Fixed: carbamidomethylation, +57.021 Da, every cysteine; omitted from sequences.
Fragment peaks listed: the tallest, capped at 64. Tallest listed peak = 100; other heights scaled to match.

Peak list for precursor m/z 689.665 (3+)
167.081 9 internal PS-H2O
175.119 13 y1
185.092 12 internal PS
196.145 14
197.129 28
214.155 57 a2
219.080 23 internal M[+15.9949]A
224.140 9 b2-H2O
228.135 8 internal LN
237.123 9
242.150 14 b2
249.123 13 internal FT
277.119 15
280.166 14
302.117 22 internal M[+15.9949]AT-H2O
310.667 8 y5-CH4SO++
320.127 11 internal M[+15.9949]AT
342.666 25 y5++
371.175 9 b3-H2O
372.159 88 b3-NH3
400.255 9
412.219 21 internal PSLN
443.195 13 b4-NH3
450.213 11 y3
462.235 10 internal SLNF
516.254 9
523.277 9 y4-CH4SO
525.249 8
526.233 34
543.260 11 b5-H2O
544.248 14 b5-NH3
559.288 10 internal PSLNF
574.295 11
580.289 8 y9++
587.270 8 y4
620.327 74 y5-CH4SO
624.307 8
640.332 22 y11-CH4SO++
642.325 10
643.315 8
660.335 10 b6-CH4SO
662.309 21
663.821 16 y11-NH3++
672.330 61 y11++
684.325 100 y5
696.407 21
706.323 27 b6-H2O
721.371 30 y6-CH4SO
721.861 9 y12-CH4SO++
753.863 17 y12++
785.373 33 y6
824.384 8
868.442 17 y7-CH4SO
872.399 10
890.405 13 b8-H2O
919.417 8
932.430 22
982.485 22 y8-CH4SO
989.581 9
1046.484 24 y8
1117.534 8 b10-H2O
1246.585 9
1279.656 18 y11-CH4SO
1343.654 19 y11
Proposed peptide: QIM[+15.9949]ATYPSLNFTPHQM[+15.9949]R (prob. 99%)
Calculated mass: 2065.9714 Da; Share of listed intensity explained: 77%; Source protein: H15 domain-containing protein (Esi_0057_0056, D7G4I5); Residues: 34-50; Protein's organism: Ectocarpus siliculosus; Measured neutral mass: 2065.973 Da; Stretches of unproven order: Q1-I2, M3-T5, P7-S8, N10-F11, Q15-M16

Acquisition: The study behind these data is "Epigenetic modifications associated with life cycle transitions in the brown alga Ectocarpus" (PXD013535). Sample origin: Ectocarpus siliculosus. Conditions of this sample: strain: Ec32; material: histones from isolated nuclei; extract: acid-extracted histones, SDS-PAGE gel band, protease digest. Enzyme used for proteolysis: trypsin. Peptides were fragmented with HCD and the spectra were recorded on Q Exactive HF-X.